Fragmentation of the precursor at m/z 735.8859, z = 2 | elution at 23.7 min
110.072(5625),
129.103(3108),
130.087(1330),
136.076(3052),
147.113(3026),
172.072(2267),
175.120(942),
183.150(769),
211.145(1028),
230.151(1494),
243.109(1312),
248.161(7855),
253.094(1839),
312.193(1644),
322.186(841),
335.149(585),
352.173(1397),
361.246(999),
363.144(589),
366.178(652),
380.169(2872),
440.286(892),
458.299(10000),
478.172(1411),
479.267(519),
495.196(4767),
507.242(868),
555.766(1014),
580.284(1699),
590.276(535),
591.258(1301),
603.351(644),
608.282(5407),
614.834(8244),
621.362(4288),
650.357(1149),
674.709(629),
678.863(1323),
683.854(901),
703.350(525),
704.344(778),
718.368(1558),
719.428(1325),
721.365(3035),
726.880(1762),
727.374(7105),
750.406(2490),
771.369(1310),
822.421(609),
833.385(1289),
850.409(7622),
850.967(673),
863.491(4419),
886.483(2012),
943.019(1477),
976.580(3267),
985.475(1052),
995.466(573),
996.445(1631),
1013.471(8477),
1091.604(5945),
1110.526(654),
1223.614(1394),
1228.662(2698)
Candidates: {"NGAHDIIEYPLTK": "high"}
Elemental formula: C66H103N17O21; Bonds covered: 12 of 12; Observed mass: 1469.757 Da
Annotation: 110.072 -> immonium H; 129.103 -> y(1)-H2O; 130.087 -> y(1)-NH3; 136.076 -> immonium Y; 147.113 -> y(1); 172.072 -> b(2); 183.150 -> int PL-CO; 211.145 -> int PL; 230.151 -> y(2)-H2O; 243.109 -> b(3); 248.161 -> y(2); 253.094 -> int HD; 312.193 -> int PLT; 352.173 -> a(4); 361.246 -> y(3); 363.144 -> b(4)-NH3; 366.178 -> int HDI; 380.169 -> b(4); 440.286 -> y(4)-H2O; 458.299 -> y(4); 478.172 -> b(5)-NH3; 479.267 -> int HDII; 495.196 -> b(5); 507.242 -> b(9)²⁺; 555.766 -> b(10)²⁺; 580.284 -> a(6); 590.276 -> b(6)-H2O; 591.258 -> b(6)-NH3; 603.351 -> y(5)-H2O; 608.282 -> b(6); 614.834 -> y(10)²⁺; 621.362 -> y(5); 650.357 -> y(11)²⁺; 678.863 -> y(12)²⁺; 703.350 -> b(7)-H2O; 704.344 -> b(7)-NH3; 721.365 -> b(7); 726.880 -> precursor-H2O²⁺; 727.374 -> precursor-NH3²⁺; 750.406 -> y(6); 833.385 -> b(8)-NH3; 850.409 -> b(8); 863.491 -> y(7); 976.580 -> y(8); 985.475 -> a(9); 995.466 -> b(9)-H2O; 996.445 -> b(9)-NH3; 1013.471 -> b(9); 1091.604 -> y(9); 1110.526 -> b(10); 1223.614 -> b(11); 1228.662 -> y(10)

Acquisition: Sample: Desulfofundulus sp. TPOSR. Digestion protease: trypsin. Which instrument and fragmentation? Orbitrap Exploris 480 and HCD.